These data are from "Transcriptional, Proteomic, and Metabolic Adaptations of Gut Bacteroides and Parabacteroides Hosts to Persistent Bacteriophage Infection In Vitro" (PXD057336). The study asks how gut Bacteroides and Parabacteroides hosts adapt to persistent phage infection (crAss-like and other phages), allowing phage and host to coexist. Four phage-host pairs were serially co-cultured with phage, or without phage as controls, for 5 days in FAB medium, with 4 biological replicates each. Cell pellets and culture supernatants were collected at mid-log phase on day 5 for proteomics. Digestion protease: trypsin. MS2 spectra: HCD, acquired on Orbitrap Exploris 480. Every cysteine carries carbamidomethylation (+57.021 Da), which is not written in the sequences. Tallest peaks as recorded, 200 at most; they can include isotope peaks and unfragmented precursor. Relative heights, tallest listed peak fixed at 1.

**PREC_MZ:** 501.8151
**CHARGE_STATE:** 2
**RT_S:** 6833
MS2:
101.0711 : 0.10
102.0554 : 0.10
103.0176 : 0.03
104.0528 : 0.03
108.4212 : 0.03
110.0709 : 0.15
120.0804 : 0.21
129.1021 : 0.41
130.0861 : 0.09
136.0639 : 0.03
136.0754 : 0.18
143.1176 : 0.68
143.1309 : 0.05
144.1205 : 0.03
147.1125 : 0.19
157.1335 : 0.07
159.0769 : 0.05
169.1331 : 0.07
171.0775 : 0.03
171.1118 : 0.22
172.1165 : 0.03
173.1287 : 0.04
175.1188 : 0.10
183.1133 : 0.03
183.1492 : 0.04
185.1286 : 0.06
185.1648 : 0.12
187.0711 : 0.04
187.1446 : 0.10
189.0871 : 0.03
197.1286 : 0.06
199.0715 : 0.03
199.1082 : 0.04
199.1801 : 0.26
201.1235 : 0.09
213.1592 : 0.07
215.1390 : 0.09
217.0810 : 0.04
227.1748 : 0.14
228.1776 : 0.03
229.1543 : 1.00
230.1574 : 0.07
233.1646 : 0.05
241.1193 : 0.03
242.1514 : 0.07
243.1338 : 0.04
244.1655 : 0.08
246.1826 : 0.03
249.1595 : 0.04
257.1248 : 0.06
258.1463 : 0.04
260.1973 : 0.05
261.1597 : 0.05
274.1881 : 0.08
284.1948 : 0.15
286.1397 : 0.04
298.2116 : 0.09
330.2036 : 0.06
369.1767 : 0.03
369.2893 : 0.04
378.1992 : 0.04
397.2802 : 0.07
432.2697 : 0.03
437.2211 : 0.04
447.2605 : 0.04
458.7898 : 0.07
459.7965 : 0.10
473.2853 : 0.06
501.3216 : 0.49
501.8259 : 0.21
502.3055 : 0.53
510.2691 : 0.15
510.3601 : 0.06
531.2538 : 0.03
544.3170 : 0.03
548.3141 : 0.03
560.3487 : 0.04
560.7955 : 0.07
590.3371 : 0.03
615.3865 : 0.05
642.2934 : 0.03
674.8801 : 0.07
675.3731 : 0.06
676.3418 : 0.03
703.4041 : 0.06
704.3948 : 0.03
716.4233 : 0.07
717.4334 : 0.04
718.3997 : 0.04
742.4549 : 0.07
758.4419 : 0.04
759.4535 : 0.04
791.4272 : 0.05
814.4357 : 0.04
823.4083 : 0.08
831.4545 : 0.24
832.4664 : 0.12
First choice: ILAVIYTPI
Estimated probability: 98%
Calculated monoisotopic mass: 1001.6161 Da; Bonds covered: 6 of 8; Neutral mass: 1001.616 Da
Peak labels:
* 136.0754 = imm(Y)
* 199.1801 = a_2
* 227.1748 = b_2
* 228.1776 = b_2 isotope
* 229.1543 = y_2
* 230.1574 = y_2 isotope
* 284.1948 = internal LAV
* 298.2116 = b_3
* 330.2036 = y_3
* 378.1992 = internal IYT
* 397.2802 = b_4
* 447.2605 = internal AVIY
* 510.3601 = b_5
* 758.4419 = y_7-18